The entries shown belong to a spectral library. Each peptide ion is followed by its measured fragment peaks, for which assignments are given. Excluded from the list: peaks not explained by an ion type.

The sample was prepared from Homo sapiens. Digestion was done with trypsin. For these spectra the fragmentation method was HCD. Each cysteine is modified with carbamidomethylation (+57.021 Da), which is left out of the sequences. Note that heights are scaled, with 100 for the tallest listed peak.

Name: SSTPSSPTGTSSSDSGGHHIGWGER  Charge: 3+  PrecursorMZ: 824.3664
110.072	21	immonium H
147.077	12	a2
157.061	18	b2-H2O
157.097	23	int(PS-CO)
167.082	27	int(PS-H2O)
171.113	15	int(IG)
175.072	12	b2
175.119	29	y1
185.092	38	int(PS)
199.108	22	int(TP)
254.114	73	int(PSS-H2O)
258.109	72	b3-H2O
272.124	39	int(PSS)
355.161	26	b4-H2O
361.183	27	y3
373.171	11	b4
427.718	14	y7²⁺
529.225	11	b6-H2O
547.268	11	y4
596.785	45	y11²⁺
604.284	96	y5
717.369	46	y6
732.662	100	y22³⁺
741.329	18	y14²⁺
766.345	20	y23³⁺
784.846	29	y15²⁺
835.369	20	y16²⁺
854.427	48	y7
863.881	64	y17²⁺
914.405	36	y18²⁺
991.488	11	y8
997.439	18	y20-H2O²⁺
1006.447	70	y20²⁺
1040.960	16	y21-H2O²⁺
1049.964	46	y21²⁺
1089.481	16	y22-H2O²⁺
1098.490	100	y22²⁺
1105.538	13	y10
1192.564	30	y11
ID confidence: confident, 99%

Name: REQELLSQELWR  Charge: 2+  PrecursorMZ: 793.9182
101.071	14	immonium Q
102.055	10	immonium E
112.087	11	immonium R-NH3
157.108	10	y1-H2O
158.092	12	y1-NH3
159.091	28	immonium W
175.119	74	y1
183.113	6	int(LS-H2O)
199.180	13	int(LL-CO)
201.123	14	int(LS)
227.175	11	int(LL)
269.124	11	b2-NH3
344.171	24	y2-NH3
361.199	8	y2
474.282	16	y3
526.224	10	b4-NH3
543.251	13	b4
656.338	8	b5
769.421	13	b6
784.913	13	precursor-H2O²⁺
785.405	100	precursor-NH3²⁺
818.413	13	y6
856.452	6	b7
931.494	10	y7
984.511	10	b8
1044.582	15	y8
1085.560	13	a9
1096.533	9	b9-NH3
1113.552	34	b9
1198.637	9	a10
1226.637	16	b10
1301.686	11	y10
1430.728	9	y11
ID confidence: confident, 99%